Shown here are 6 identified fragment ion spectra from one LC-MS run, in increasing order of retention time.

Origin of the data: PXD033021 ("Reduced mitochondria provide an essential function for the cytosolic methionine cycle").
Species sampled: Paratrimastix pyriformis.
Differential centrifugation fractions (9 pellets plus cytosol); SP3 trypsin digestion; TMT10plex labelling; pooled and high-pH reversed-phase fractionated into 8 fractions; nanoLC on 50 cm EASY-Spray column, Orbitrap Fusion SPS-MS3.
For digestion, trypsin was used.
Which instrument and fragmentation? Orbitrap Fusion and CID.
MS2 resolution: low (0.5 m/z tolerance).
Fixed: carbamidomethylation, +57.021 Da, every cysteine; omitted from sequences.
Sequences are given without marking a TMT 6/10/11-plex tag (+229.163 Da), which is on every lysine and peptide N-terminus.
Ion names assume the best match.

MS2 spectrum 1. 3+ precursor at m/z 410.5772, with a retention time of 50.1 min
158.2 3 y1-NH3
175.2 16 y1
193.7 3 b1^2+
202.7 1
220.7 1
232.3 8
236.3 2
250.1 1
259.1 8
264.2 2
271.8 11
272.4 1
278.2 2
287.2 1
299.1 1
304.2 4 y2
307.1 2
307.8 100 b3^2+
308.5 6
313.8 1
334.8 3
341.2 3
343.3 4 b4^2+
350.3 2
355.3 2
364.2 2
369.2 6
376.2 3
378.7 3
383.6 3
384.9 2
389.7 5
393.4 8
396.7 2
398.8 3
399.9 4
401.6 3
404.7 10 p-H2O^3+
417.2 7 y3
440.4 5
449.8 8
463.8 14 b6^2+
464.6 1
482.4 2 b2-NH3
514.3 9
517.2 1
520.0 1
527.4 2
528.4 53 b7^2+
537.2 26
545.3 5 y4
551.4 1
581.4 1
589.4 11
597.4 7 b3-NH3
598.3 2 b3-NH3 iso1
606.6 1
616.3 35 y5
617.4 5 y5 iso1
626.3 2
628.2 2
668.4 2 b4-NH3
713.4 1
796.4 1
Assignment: RLDAQLER
Estimated confidence: 99%
Monoisotopic mass: 1228.7091 Da
Mass error: +0.6 ppm
Intensity explained: 61%
Bond coverage: 6 of 7
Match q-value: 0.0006
Measured neutral mass: 1228.710 Da
Order not shown by the fragments: L2-D3

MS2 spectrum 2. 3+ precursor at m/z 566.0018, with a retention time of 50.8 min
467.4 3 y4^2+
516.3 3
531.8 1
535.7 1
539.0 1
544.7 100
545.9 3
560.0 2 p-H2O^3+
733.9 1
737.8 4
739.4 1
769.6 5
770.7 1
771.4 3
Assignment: QM(+15.99)EESIKK
Estimated confidence: 90%
Monoisotopic mass: 1694.9845 Da
Mass error: -0.6 ppm
Intensity explained: 4%
Bond coverage: 1 of 7
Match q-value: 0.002
Measured neutral mass: 1694.984 Da
Order not shown by the fragments: Q1-E4, S5-K8

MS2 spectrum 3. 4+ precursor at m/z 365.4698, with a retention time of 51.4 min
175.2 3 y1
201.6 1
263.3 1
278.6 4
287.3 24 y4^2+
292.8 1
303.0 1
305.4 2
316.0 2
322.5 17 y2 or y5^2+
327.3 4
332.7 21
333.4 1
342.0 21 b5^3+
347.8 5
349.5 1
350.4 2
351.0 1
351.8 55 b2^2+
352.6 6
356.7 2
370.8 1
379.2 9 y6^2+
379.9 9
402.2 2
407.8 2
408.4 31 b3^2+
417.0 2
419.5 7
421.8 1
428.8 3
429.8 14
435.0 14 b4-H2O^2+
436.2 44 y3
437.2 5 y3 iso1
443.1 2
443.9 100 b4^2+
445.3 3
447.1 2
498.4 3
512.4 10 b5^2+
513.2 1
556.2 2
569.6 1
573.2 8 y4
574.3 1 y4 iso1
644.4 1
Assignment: KDIAHNFR
Estimated confidence: 99%
Monoisotopic mass: 1457.8509 Da
Mass error: -0.5 ppm
Intensity explained: 75%
Bond coverage: 5 of 7
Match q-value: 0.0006
Measured neutral mass: 1457.850 Da
Order not shown by the fragments: K1-D2, N6-F7

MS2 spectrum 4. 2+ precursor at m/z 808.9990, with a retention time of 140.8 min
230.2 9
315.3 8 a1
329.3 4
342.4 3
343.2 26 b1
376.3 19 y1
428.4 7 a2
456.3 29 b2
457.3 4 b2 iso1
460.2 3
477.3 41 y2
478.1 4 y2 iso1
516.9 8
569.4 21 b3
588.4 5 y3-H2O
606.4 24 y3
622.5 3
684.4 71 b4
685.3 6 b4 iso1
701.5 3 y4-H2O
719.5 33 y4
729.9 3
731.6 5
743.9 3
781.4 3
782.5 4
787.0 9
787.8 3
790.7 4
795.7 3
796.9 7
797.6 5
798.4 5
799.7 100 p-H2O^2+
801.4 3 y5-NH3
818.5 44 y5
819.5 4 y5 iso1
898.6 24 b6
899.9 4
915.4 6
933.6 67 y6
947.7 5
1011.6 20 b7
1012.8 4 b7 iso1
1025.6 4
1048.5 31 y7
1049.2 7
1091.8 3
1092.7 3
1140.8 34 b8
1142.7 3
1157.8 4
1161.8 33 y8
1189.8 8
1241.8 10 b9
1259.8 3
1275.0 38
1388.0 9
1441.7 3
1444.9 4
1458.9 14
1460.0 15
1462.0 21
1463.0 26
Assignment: LLLDDVLETK
Estimated confidence: 99%
Monoisotopic mass: 1615.9802 Da
Mass error: +2.0 ppm
Intensity explained: 72%
Bond coverage: 9 of 9
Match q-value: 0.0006
Measured neutral mass: 1615.983 Da
Order not shown by the fragments: none

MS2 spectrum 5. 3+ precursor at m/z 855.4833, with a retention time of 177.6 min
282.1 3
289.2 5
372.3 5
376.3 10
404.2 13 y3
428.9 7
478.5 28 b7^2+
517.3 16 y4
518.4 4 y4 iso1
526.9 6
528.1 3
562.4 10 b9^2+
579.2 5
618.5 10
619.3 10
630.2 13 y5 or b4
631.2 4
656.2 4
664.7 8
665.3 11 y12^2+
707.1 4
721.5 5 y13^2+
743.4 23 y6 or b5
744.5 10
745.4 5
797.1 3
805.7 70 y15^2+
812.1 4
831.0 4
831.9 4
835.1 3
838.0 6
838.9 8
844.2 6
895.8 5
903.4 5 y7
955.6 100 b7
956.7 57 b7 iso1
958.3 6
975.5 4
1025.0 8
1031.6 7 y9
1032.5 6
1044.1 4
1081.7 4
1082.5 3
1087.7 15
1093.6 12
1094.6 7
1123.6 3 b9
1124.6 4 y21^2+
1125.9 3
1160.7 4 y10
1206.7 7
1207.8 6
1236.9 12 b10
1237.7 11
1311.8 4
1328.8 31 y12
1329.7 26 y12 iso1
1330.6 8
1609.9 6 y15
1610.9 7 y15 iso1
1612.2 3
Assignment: SIAELLVPALPAEGACLLLDNR
Estimated confidence: 99%
Monoisotopic mass: 2563.4246 Da
Mass error: +1.3 ppm
Intensity explained: 65%
Bond coverage: 9 of 21
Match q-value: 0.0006
Measured neutral mass: 2563.428 Da
Order not shown by the fragments: I2-V7, P8-A9, P11-A12, G14-A15, C16-L18, D20-R22

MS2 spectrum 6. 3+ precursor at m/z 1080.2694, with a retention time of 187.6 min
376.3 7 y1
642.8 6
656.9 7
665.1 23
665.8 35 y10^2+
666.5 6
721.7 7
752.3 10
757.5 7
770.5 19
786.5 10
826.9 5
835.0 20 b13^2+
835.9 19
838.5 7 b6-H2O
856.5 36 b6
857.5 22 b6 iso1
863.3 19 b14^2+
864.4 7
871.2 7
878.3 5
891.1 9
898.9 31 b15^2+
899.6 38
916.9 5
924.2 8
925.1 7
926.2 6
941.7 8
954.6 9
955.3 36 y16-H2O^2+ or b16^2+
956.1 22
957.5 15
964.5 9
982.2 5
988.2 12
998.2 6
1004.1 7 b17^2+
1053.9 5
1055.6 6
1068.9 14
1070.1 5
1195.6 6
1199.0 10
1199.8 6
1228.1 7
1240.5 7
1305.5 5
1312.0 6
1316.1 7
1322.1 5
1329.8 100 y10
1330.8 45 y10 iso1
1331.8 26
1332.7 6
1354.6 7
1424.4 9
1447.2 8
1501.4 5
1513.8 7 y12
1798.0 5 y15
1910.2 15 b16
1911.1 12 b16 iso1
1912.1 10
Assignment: FIGPLVPMLDENLGALPPAVEESMLK
Estimated confidence: 90%
Monoisotopic mass: 3237.7799 Da
Mass error: +2.0 ppm
Intensity explained: 47%
Bond coverage: 8 of 25
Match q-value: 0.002
Measured neutral mass: 3237.786 Da
Order not shown by the fragments: F1-V6, P7-E11, N12-L13, P18-L25